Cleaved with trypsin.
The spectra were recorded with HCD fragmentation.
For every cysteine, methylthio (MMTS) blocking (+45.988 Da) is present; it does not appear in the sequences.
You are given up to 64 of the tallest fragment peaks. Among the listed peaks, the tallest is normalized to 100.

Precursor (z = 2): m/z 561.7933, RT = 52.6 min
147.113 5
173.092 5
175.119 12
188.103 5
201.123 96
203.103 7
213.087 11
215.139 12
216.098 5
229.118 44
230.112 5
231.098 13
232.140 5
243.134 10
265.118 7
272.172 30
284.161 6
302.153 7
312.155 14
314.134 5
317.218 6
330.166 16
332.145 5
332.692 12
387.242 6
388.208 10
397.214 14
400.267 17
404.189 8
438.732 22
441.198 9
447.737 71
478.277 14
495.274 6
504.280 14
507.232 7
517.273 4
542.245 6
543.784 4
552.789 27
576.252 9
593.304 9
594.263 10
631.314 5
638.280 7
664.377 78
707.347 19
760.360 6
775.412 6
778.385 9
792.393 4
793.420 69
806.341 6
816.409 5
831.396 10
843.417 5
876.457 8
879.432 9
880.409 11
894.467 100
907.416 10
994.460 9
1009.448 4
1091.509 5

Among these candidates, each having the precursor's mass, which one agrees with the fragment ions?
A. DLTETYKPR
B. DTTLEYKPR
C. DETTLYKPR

Option: A; peptide: DLTETYKPR. Ion matches (b and y): 12 for A, 4 for B and 4 for C.

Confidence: firm, 99%
Identified fragments: 894.467 y7, 201.123 a2, 664.377 y5, 447.737 y7^2, 793.420 y6, 229.118 b2, 272.172 y2, 552.789 parent-18^2, 438.732 y7-18^2, 400.267 y3, 330.166 b3, 312.155 b3-18, 504.280 y8^2, 397.214 y6^2, 231.098 TE internal, 215.139 LT internal, 332.692 y5^2, 175.119 y1, 213.087 TE-18 internal, 388.208 y6-18^2, 441.198 b4-18, 876.457 y7-18, 203.103 TE-28 internal, 265.118 TY internal, 495.274 y8-18^2, 775.412 y6-18, 542.245 b5-18, 314.134 TET-18 internal, 332.145 TET internal